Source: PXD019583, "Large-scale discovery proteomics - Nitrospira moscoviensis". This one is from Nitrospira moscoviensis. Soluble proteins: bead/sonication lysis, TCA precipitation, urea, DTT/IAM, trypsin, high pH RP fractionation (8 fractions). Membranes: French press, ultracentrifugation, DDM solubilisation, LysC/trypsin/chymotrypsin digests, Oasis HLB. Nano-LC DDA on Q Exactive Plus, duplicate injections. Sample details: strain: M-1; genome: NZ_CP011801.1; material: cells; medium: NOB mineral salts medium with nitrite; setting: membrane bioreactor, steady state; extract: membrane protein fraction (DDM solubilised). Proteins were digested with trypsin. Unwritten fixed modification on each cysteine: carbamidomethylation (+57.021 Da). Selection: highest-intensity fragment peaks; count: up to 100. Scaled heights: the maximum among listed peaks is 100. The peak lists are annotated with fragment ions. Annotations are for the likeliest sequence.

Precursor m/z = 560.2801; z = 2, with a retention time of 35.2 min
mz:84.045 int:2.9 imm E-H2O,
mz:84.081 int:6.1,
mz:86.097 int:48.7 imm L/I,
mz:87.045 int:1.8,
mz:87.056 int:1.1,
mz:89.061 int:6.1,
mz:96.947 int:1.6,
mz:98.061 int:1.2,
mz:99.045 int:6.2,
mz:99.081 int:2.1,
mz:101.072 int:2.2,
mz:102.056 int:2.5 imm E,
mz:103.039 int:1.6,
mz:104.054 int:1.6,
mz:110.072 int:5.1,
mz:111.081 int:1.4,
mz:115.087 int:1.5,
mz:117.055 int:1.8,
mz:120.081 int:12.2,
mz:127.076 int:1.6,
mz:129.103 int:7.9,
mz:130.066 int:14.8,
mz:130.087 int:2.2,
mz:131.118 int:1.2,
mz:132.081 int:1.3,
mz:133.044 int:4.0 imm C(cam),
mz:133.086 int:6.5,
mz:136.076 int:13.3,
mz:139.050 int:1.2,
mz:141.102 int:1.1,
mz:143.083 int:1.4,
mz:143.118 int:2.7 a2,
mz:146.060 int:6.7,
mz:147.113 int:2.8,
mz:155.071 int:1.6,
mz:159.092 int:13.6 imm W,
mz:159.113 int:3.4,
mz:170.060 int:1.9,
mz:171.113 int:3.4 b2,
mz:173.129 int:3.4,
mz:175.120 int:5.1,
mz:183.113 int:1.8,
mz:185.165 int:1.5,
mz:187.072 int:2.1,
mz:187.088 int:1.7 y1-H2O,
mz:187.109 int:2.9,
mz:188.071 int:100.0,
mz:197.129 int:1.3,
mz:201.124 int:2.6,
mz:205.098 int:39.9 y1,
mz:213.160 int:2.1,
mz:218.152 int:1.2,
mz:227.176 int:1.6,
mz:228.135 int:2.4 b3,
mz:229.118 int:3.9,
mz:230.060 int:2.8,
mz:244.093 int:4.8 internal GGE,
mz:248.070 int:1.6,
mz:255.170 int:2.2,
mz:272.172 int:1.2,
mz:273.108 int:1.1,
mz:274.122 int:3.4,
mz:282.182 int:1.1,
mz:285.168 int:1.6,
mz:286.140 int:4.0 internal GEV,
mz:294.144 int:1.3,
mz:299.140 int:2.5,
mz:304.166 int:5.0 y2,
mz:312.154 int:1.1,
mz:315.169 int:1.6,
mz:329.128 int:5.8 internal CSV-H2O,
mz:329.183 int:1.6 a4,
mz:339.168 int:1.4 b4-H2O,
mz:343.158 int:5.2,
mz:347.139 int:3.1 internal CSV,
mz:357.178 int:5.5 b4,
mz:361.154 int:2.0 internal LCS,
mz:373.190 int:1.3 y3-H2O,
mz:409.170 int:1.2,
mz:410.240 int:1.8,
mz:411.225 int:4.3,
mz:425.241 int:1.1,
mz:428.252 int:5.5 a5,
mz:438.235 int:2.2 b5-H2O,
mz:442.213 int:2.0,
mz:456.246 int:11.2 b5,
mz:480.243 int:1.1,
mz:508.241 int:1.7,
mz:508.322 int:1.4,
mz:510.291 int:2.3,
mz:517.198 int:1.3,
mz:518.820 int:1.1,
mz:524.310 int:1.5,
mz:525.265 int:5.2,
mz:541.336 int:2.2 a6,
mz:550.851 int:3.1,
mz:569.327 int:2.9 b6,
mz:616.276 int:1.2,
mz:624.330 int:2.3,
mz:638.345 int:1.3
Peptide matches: {"LGGEVLCSVW": 0.99}
Modified residues: only the fixed ones
Precursor error: +2.3 ppm
Share of listed intensity explained: 37%
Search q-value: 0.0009
Protein's organism: Nitrospira moscoviensis
Precursor neutral mass: 1118.546 Da